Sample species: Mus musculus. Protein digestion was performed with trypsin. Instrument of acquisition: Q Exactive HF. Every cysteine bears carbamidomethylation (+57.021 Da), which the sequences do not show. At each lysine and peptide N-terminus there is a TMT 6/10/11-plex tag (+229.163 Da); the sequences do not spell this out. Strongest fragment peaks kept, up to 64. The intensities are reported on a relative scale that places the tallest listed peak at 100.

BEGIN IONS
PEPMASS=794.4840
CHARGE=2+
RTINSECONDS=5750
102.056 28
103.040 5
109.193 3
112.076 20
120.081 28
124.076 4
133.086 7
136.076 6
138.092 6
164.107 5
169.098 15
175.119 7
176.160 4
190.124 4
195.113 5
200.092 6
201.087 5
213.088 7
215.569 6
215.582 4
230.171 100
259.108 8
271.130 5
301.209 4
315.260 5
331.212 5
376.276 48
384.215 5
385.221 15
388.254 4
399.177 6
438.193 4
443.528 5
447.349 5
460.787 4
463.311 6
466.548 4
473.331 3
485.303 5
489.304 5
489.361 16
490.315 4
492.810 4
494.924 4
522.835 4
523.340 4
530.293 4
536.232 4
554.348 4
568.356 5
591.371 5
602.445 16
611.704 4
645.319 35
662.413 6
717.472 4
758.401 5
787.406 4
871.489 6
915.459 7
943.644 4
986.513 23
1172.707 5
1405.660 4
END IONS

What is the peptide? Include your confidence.
WNDILDLLK (0.99)

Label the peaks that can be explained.
230.171 = whole tag; 376.276 = y1; 388.254 = a1; 489.361 = y2; 530.293 = b2; 602.445 = y3; 645.319 = b3; 717.472 = y4; 758.401 = b4; 871.489 = b5; 943.644 = y6; 986.513 = b6; 1172.707 = y8

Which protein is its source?
Small ribosomal subunit protein mS39 (Ptcd3, Q14C51), residues 312 to 320.

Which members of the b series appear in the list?
b2, b3, b4, b5 and b6.

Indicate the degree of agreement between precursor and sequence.
Using the theoretical m/z of 794.4792, one obtains an error of +6.1 ppm.

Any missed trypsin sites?
It has none.